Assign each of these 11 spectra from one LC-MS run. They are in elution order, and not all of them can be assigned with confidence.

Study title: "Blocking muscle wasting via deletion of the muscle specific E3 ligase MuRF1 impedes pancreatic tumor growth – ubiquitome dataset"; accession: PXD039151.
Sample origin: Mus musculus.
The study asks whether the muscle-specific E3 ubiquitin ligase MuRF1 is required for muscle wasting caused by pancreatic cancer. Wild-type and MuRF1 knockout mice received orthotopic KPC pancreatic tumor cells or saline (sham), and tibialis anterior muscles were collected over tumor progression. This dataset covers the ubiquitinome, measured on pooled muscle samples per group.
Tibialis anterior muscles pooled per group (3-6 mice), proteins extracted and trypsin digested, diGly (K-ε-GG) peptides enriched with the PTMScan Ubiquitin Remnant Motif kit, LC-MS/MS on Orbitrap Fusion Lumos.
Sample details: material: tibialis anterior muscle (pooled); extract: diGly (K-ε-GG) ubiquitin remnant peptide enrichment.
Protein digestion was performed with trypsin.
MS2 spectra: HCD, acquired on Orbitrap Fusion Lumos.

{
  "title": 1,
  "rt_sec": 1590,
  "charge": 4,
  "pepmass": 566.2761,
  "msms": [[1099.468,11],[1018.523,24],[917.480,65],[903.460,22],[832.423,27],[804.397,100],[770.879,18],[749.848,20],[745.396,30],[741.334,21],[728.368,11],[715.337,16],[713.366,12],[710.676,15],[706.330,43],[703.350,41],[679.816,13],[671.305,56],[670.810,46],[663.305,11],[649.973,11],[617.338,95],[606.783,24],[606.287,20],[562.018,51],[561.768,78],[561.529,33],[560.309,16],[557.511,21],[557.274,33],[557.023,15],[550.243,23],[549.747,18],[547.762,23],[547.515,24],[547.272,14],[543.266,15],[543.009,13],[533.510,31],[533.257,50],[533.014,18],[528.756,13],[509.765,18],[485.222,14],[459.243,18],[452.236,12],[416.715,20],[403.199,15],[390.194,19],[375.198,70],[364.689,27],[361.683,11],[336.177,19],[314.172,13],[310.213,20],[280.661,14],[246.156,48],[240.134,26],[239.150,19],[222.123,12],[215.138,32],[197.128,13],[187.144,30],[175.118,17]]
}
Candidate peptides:
1) QKYEETHAELEASQK[GG]EAR via the M+1 peak, good, 90%
Modifications: a diglycine remnant of ubiquitin on K15
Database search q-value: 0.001
Measured neutral mass: 2261.075 Da (M+1 peak)
Peak identities: 175.118 y(1); 246.156 y(2); 375.198 y(3); 617.338 y(4); 745.396 y(5); 832.423 y(6); 416.715 y(6)++; 903.460 y(7); 452.236 y(7)++; 679.816 b(11)++; 715.337 b(12)++; 728.368 y(5)-NH3; 364.689 y(5)-NH3++; 239.150 b(2)-H2O; 240.134 b(2)-NH3; 403.199 b(3)-NH3; 485.222 b(8)-H2O++; 1099.468 b(9)-NH3; 549.747 b(9)-H2O++; 550.243 b(9)-NH3++; 606.287 b(10)-H2O++; 606.783 b(10)-NH3++; 670.810 b(11)-H2O++; 671.305 b(11)-NH3++; 706.330 b(12)-H2O++; 749.848 b(13)-H2O++; 561.529 parent-H2O++++; 561.768 parent-NH3++++; 314.172 int. AEL; 562.018 parent-NH3++++ isotope

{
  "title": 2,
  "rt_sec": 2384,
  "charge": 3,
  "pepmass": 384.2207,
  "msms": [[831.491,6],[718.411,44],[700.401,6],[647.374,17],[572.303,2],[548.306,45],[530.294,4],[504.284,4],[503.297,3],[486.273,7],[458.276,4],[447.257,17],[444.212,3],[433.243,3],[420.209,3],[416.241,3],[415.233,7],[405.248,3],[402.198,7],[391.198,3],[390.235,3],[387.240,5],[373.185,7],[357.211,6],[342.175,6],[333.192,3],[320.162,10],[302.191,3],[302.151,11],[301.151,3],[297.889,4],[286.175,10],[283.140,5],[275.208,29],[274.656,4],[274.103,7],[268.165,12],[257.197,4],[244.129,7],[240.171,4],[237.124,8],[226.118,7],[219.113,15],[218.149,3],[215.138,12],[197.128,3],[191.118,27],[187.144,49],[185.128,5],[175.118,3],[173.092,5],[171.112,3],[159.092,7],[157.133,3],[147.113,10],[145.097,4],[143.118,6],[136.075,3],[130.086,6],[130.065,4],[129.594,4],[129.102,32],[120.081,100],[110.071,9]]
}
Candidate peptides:
1) FATIAVTGDKK, firm, 99%
Modifications: none
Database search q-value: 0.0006
Measured neutral mass: 1149.640 Da
Peptide ends: one end was not made by the enzyme
Peak identities: 147.113 y(1); 275.208 y(2); 390.235 y(3); 447.257 y(4); 548.306 y(5); 274.656 y(5)++; 647.374 y(6); 718.411 y(7); 831.491 y(8); 219.113 b(2); 320.162 b(3); 433.243 b(4); 504.284 b(5); 129.102 y(1)-H2O; 130.086 y(1)-NH3; 257.197 y(2)-H2O; 129.594 y(2)-NH3++; 530.294 y(5)-H2O; 700.401 y(7)-H2O; 302.151 b(3)-H2O; 415.233 b(4)-H2O; 486.273 b(5)-H2O; 191.118 a(2); 405.248 a(4); 143.118 int. AV-CO; 145.097 int. AT-CO; 157.133 int. IA-CO; 171.112 int. AV; 173.092 int. AT; 185.128 int. IA; 187.144 int. TI-CO; 197.128 int. TI-H2O; 215.138 int. TI; 244.129 int. DK; 268.165 int. ATI-H2O; 274.103 int. TGD; 286.175 int. ATI; 301.151 int. GDK; 357.211 int. ATIA; 402.198 int. TGDK; 120.081 F immonium

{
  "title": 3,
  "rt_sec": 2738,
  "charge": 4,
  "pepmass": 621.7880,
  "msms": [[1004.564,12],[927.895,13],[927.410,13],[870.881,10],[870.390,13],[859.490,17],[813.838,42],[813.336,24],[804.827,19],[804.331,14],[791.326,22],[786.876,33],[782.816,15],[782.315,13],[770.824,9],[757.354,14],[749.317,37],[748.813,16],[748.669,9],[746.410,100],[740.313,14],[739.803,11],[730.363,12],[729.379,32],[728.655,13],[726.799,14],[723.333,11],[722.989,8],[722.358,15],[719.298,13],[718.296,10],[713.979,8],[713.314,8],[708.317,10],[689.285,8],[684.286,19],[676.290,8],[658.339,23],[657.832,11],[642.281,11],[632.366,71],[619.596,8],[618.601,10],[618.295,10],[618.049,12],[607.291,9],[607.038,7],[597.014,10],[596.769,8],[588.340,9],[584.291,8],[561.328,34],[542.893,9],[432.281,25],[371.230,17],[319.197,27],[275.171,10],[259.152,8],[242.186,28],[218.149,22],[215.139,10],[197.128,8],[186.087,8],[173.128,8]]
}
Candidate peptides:
1) IKELTERAEDEEEINAELTAK with an iron(III) ion in place of three protons (+52.911 Da); the site is not settled, good, 90%
Measured neutral mass: 2483.123 Da
Peak identities: 218.149 y(2); 319.197 y(3); 432.281 y(4); 561.328 y(5); 632.366 y(6); 746.410 y(7); 859.490 y(8); 242.186 b(2); 371.230 b(3); 684.286 b(11)++; 748.813 b(12)++; 813.336 b(13)++; 729.379 y(7)-NH3; 749.317 b(6)-H2O; 739.803 b(12)-H2O++; 804.331 b(13)-H2O++; 804.827 b(13)-NH3++; 186.087 int. NA; 197.128 int. LT-H2O; 215.139 int. LT; 813.838 b(13)++ isotope

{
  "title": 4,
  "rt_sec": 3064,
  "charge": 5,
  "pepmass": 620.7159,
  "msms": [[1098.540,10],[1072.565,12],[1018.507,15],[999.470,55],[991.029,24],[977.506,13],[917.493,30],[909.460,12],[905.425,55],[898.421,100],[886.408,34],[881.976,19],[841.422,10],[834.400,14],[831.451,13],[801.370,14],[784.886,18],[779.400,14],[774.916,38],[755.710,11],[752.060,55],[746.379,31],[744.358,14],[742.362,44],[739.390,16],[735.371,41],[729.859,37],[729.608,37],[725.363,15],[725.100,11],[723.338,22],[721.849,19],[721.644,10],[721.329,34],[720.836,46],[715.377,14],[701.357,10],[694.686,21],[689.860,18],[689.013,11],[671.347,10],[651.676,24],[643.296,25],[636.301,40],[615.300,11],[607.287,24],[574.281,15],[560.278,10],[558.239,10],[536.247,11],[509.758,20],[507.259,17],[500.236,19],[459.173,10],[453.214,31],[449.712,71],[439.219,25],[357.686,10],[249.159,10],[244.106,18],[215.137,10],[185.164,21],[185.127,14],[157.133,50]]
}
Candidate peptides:
1) ALSD[Dehydrated]HHVYLEGTLLKPNMVTPGHAC[Carbamidomethyl]TQK, tentative, 55%
2) ALS[Dehydrated]DHHVYLEGTLLKPNMVTPGHAC[Carbamidomethyl]TQK, speculative, 30%
Measured neutral mass: 3098.543 Da
Peak identities (best match): 536.247 y(4); 607.287 y(5); 744.358 y(6); 801.370 y(7); 898.421 y(8); 449.712 y(8)++; 999.470 y(9); 500.236 y(9)++; 1098.540 y(10); 615.300 y(11)++; 720.836 y(13)++; 784.886 y(14)++; 841.422 y(15)++; 651.676 y(18)+++; 694.686 y(19)+++; 185.127 b(2); 643.296 b(6); 742.362 b(7); 905.425 b(8); 453.214 b(8)++; 1018.507 b(9); 509.758 b(9)++; 574.281 b(10)++; 157.133 a(2); 215.137 int. TL; 459.173 int. SD[Dehydrated]HH

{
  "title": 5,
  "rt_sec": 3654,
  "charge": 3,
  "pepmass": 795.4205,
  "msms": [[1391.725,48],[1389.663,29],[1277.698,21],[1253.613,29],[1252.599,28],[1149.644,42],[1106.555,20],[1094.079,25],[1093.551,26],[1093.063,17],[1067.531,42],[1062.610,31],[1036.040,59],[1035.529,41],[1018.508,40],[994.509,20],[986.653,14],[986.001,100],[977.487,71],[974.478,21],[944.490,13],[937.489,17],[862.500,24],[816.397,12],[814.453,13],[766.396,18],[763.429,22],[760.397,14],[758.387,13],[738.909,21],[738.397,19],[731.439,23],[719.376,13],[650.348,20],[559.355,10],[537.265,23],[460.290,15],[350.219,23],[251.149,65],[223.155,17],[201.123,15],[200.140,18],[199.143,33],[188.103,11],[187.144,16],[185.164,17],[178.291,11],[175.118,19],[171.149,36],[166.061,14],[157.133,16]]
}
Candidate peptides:
1) VVITPEIK[GG]HFQPEVQWYR via the M+1 peak, fair, 80%
Measured neutral mass: 2383.240 Da (M+1 peak)
Peak identities: 175.118 y(1); 977.487 y(7); 1252.599 y(9); 1389.663 y(10); 816.397 y(11)++; 937.489 y(13)++; 986.001 y(14)++; 1093.063 y(16)++; 199.143 b(2); 171.149 a(2); 1253.613 y(9) isotope

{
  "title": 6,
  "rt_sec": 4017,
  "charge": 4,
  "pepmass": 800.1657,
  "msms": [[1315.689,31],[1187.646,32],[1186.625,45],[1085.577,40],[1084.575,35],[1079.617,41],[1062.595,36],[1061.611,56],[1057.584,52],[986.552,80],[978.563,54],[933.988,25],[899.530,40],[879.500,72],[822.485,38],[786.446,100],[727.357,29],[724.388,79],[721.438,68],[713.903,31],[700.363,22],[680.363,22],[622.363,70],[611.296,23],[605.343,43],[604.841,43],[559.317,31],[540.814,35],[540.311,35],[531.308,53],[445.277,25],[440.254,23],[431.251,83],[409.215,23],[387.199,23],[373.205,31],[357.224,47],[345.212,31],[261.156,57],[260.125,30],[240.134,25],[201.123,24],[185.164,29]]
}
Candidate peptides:
1) RTVPPAVPGVTFLSGGQ[Deamidated]SEEEASINLNAINK via the M+1 peak, fair, 65%
2) RTVPPAVPGVTFLSGGQSEEEASINLNAINK via the M+2 peak, speculative, 25%
Measured neutral mass: 3196.634 Da (M+1 peak)
Peak identities (best match): 261.156 y(2); 445.277 y(4); 559.317 y(5); 786.446 y(7); 899.530 y(8); 986.552 y(9); 1057.584 y(10); 1186.625 y(11); 1315.689 y(12); 357.224 b(3); 622.363 b(6); 721.438 b(7); 605.343 b(6)-NH3

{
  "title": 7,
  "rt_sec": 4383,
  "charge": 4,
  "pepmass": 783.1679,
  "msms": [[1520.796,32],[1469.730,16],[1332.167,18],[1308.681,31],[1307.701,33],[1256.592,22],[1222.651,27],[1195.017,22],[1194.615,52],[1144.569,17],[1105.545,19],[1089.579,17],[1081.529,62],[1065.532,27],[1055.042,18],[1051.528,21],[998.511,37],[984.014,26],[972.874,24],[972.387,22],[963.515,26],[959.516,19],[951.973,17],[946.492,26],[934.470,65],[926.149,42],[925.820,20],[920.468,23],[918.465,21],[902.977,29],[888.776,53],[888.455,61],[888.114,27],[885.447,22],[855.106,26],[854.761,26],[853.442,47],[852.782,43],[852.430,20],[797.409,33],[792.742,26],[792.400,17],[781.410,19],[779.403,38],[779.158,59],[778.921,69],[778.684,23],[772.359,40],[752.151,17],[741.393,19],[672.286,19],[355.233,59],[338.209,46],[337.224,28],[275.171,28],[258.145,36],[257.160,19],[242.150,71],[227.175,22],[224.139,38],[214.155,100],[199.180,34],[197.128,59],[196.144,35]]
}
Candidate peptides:
1) QLLLTADDRVNPC[Carbamidomethyl]IGGVILFH[Oxidation]ETLYQK, speculative, 35%
Measured neutral mass: 3128.642 Da
Peak identities: 275.171 y(2); 781.410 y(6); 934.470 y(7); 1081.529 y(8); 1194.615 y(9); 1307.701 y(10); 1520.796 y(13); 792.400 y(20)+++; 888.114 y(23)+++; 925.820 y(24)+++; 963.515 y(25)+++; 242.150 b(2); 355.233 b(3); 257.160 y(2)-H2O; 258.145 y(2)-NH3; 888.455 y(15)-H2O++; 224.139 b(2)-H2O; 337.224 b(3)-H2O; 338.209 b(3)-NH3; 1222.651 b(11)-NH3; 902.977 b(17)-H2O++; 959.516 b(18)-H2O++; 1089.579 b(20)-H2O++; 214.155 a(2); 199.180 int. LL-CO; 227.175 int. LL; 926.149 y(24)+++ isotope

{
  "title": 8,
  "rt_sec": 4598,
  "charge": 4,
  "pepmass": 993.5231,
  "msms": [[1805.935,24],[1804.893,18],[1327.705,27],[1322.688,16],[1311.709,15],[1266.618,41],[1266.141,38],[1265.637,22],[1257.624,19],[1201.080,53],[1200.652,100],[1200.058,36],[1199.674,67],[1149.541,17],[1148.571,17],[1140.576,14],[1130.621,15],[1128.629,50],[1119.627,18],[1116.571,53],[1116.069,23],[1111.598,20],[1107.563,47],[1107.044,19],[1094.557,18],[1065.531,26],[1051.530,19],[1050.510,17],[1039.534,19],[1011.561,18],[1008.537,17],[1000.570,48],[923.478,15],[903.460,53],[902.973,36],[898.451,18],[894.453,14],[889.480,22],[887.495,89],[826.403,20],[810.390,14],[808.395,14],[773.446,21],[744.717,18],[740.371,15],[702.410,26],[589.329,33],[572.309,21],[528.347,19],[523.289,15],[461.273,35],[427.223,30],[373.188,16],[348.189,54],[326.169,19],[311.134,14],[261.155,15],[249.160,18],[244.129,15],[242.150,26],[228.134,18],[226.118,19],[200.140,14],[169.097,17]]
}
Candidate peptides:
1) LYQEAWN[Deamidated]KDKTNISLPLDTPAMLQAQINALQISNK, speculative, 30%
2) LYQEAWNKDKTN[Deamidated]ISLPLDTPAMLQAQINALQISNK, speculative, 20%
3) LYQ[Deamidated]EAWNKDKTNISLPLDTPAMLQAQINALQISNK, speculative, 15%
4) LYQEAWNKDKTNISLPLDTPAMLQAQINALQISNK via the M+1 peak, speculative, 15%
Measured neutral mass: 3970.063 Da
Peak identities (best match): 261.155 y(2); 348.189 y(3); 461.273 y(4); 589.329 y(5); 702.410 y(6); 773.446 y(7); 887.495 y(8); 1000.570 y(9); 1128.629 y(10); 1199.674 y(11); 1149.541 b(9); 1805.935 b(15); 903.460 b(15)++; 1008.537 b(17)++; 1116.571 b(19)++; 744.717 b(19)+++; 1266.141 b(22)++; 1322.688 b(23)++; 244.129 y(2)-NH3; 572.309 y(5)-NH3; 1111.598 y(10)-NH3; 894.453 b(15)-H2O++; 1107.563 b(19)-H2O++; 1257.624 b(22)-NH3++; 249.160 a(2); 169.097 int. PA; 200.140 int. NI-CO; 228.134 int. NI; 242.150 int. LQ; 326.169 int. PLD; 373.188 int. MLQ; 427.223 int. PLDT

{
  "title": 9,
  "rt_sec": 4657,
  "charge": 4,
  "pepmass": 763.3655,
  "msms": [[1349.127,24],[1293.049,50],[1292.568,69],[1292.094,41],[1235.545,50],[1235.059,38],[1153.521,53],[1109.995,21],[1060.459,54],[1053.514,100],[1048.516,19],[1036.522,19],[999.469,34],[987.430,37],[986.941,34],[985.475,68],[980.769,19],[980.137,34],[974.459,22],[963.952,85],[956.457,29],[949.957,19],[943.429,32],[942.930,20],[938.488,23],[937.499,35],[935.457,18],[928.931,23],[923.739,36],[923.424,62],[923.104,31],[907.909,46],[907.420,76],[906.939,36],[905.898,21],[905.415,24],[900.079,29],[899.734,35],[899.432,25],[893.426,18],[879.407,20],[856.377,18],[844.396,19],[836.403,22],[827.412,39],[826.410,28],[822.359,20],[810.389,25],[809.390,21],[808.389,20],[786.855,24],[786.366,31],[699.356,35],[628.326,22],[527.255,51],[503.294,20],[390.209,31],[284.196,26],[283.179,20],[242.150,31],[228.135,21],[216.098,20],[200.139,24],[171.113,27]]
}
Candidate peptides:
1) LGLALNYSVFYYEIQNAPEQAC[Carbamidomethyl]HLAK plus a calcium ion in place of two protons (+37.947 Da), site not determined, good, 90%
Measured neutral mass: 3049.433 Da
Peak identities: 628.326 y(5); 699.356 y(6); 827.412 y(7); 956.457 y(8); 1053.514 y(9); 527.255 y(9)++; 905.415 y(15)++; 986.941 y(16)++; 1060.459 y(17)++; 1109.995 y(18)++; 1153.521 y(19)++; 1235.059 y(20)++; 1292.094 y(21)++; 923.104 y(23)+++; 171.113 b(2); 284.196 b(3); 200.139 y(2)-H2O; 810.389 y(7)-NH3; 242.150 int. GLA

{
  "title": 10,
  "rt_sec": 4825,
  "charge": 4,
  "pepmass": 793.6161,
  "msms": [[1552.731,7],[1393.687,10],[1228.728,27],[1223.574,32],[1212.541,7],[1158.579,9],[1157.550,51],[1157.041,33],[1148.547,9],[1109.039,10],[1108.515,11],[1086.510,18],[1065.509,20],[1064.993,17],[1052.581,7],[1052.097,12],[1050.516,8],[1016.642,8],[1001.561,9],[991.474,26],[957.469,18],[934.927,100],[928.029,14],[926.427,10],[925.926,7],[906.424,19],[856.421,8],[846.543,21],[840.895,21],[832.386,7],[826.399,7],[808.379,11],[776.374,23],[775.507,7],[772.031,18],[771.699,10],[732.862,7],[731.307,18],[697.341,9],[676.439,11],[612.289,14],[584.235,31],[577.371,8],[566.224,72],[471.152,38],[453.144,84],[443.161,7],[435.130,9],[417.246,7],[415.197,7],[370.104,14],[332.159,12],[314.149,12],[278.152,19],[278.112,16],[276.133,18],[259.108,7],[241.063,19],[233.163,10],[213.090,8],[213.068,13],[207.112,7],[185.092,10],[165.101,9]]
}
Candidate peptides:
1) C[Pyro-carbamidomethyl]PETLFQPSFIGMESAGIHETTYNSIMK, fair, 75%
Measured neutral mass: 3170.435 Da
Peak identities: 278.152 y(2); 856.421 y(7); 957.469 y(8); 1086.510 y(9); 1223.574 y(10); 612.289 y(10)++; 1393.687 y(12); 697.341 y(12)++; 732.862 y(13)++; 776.374 y(14)++; 840.895 y(15)++; 906.424 y(16)++; 934.927 y(17)++; 991.474 y(18)++; 1064.993 y(19)++; 1108.515 y(20)++; 1157.041 y(21)++; 771.699 y(21)+++; 241.063 b(2); 370.104 b(3); 471.152 b(4); 584.235 b(5); 731.307 b(6); 832.386 y(15)-NH3++; 925.926 y(17)-H2O++; 926.427 y(17)-NH3++; 1148.547 y(21)-NH3++; 1212.541 y(22)-NH3++; 453.144 b(4)-H2O; 566.224 b(5)-H2O; 213.068 a(2); 443.161 a(4); 185.092 int. PS; 276.133 int. FQ; 278.112 int. YN; 314.149 int. PSF-H2O; 332.159 int. PSF; 772.031 y(21)+++ isotope; 1157.550 y(21)++ isotope

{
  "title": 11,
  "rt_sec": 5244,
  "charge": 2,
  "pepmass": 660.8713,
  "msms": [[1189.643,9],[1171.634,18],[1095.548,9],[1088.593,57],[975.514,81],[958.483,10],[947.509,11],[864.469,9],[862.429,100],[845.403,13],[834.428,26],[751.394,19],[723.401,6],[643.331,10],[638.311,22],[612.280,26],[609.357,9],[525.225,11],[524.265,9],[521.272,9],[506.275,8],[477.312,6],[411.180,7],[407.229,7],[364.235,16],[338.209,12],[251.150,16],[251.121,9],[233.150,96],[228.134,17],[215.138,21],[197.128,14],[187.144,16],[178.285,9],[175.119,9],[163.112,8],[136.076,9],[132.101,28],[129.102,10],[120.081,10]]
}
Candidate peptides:
1) GC[Carbamidomethyl]LHGLLLQ[Ammonia-loss]LTL, fair, 75%
Measured neutral mass: 1319.728 Da
Peak identities: 132.101 y(1); 233.150 y(2); 525.225 b(5); 638.311 b(6); 751.394 b(7); 864.469 b(8); 975.514 b(9); 1088.593 b(10); 1189.643 b(11); 215.138 y(2)-H2O; 958.483 b(9)-NH3; 1171.634 b(11)-H2O; 723.401 a(7); 947.509 a(9); 251.150 int. LH; 338.209 int. LLQ[Ammonia-loss]; 411.180 int. C[Carbamidomethyl]LH